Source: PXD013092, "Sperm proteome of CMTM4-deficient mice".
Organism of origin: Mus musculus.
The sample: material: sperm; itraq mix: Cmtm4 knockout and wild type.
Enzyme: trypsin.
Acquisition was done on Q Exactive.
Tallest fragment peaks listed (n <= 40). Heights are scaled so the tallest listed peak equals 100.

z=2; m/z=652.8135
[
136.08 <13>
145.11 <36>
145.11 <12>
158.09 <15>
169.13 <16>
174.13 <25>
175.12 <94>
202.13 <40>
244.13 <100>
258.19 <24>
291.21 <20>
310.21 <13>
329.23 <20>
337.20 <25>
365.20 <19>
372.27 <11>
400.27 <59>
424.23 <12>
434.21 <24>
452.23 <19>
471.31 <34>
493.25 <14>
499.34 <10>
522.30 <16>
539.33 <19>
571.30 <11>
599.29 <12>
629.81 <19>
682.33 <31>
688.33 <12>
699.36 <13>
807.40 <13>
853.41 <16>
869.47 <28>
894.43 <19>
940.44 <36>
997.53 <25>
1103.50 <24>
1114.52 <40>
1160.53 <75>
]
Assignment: [+144.1021]-GYSFTT[+27.9949]TAER
Match confidence: tentative
Alternative assignments: [+144.1021]-GYSFTTT[+27.9949]AER [tentative]; [+144.1021]-GYSFT[+27.9949]TTAER [speculative]
The peaks do not settle the modification site.
Peak assignments under the best match:
| m/z | ion |
|---|---|
| 175.12 | y1+ |
| 853.41 | y7+ |
| 940.44 | y8+ |
| 1103.50 | y9+ |
| 202.13 | b1+ |
| 365.20 | b2+ |
| 452.23 | b3+ |
| 599.29 | b4+ |
| 158.09 | y1-NH3+ |
| 688.33 | y6-H2O+ |
| 434.21 | b3-H2O+ |
| 682.33 | b5-H2O+ |
| 174.13 | a1+ |
| 337.20 | a2+ |
| 424.23 | a3+ |
| 571.30 | a4+ |
| 136.08 | Y immonium |
| 145.11 | whole tag |